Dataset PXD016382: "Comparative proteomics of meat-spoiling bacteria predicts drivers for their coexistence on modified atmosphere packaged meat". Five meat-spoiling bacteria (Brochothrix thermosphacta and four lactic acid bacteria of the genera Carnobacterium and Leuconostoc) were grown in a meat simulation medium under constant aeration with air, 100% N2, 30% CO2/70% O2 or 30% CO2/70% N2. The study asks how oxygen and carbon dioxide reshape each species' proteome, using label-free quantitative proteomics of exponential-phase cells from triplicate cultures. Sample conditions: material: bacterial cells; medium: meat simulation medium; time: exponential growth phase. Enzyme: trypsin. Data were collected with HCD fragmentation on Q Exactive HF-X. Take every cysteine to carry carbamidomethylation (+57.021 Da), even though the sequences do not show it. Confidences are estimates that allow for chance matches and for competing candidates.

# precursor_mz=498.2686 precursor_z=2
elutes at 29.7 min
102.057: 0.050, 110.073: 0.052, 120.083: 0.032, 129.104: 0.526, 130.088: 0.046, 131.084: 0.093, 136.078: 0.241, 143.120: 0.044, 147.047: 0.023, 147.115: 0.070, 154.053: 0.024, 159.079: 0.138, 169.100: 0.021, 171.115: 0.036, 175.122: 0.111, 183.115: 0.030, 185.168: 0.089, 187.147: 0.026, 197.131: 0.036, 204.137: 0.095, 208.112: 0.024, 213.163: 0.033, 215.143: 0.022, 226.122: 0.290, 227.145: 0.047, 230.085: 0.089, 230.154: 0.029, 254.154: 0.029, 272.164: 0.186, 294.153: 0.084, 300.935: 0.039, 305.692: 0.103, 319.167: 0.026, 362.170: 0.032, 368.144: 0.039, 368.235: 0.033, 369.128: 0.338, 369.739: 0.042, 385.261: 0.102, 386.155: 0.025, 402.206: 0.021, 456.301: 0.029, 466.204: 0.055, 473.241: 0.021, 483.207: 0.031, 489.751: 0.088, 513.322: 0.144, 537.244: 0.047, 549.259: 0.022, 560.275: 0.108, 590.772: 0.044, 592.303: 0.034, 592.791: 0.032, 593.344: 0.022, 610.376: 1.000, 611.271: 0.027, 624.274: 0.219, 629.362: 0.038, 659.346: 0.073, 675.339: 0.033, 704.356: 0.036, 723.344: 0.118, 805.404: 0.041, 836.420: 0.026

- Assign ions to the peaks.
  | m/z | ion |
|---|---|
| 175.122 | y1 +R |
| 385.261 | y3 +PL |
| 456.301 | y4 +A |
| 513.322 | y5 +G |
| 610.376 | y6 +P |
| 305.692 | y6²⁺ |
| 369.739 | y7²⁺ +K |
| 386.155 | b3 +CN(-nh3)K |
| 483.207 | b4 +P |
| 611.271 | b6 +GA |
| 368.235 | y3-NH3 |
| 593.344 | y6-NH3 |
| 368.144 | b3-H2O |
| 369.128 | b3-NH3 |
| 402.206 | b8-H2O²⁺ |
| 489.751 | prec-NH3²⁺ |
| 226.122 | internal PGA |

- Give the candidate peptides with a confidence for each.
  * CN(-nh3)KPGAPLR (confidence 90%)

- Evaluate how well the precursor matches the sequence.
  The mass error is +20.9 ppm, as the calculated m/z is 498.2582.

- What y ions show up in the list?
  y1, y3, y4, y5, y6 and y7.

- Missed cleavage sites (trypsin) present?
  None were missed.

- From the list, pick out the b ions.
  b3, b4 and b6.